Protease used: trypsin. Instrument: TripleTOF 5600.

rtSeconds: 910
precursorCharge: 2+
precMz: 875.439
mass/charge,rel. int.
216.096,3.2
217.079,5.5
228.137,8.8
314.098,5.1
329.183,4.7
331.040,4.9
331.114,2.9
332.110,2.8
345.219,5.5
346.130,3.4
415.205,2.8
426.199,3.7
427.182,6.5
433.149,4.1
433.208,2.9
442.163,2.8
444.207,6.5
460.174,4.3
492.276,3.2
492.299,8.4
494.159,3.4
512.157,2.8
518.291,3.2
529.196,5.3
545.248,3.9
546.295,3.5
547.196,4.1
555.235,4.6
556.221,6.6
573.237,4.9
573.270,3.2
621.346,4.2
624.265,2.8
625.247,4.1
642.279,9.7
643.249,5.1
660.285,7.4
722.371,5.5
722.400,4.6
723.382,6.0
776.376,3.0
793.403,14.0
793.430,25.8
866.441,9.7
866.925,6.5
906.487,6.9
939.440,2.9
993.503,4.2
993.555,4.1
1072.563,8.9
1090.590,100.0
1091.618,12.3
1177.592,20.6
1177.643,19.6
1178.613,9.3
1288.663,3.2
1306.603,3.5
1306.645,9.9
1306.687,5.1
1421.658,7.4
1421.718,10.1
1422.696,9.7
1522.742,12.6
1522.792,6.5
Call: LNTDESPSIATEFGIR
Match confidence: 99%
Modifications: none; Elemental formula: C75H120N20O28
Fragment annotation:
| m/z | ion |
|---|---|
| 228.137 | b2 |
| 314.098 | DES-H2O internal |
| 329.183 | b3 |
| 332.110 | DES internal |
| 345.219 | y3 |
| 426.199 | b4-H2O |
| 427.182 | b4-NH3 |
| 444.207 | b4 |
| 492.299 | y4 |
| 555.235 | b5-H2O |
| 556.221 | b5-NH3 |
| 621.346 | y5 |
| 642.279 | b6-H2O |
| 643.249 | b6-NH3 |
| 660.285 | b6 |
| 722.371 | y6 |
| 793.430 | y7 |
| 866.441 | parent-H2O^2 |
| 866.925 | parent-NH3^2 |
| 906.487 | y8 |
| 939.440 | b9-H2O |
| 993.555 | y9 |
| 1072.563 | y10-H2O |
| 1090.590 | y10 |
| 1177.643 | y11 |
| 1288.663 | y12-H2O |
| 1306.645 | y12 |
| 1421.718 | y13 |
| 1522.742 | y14 |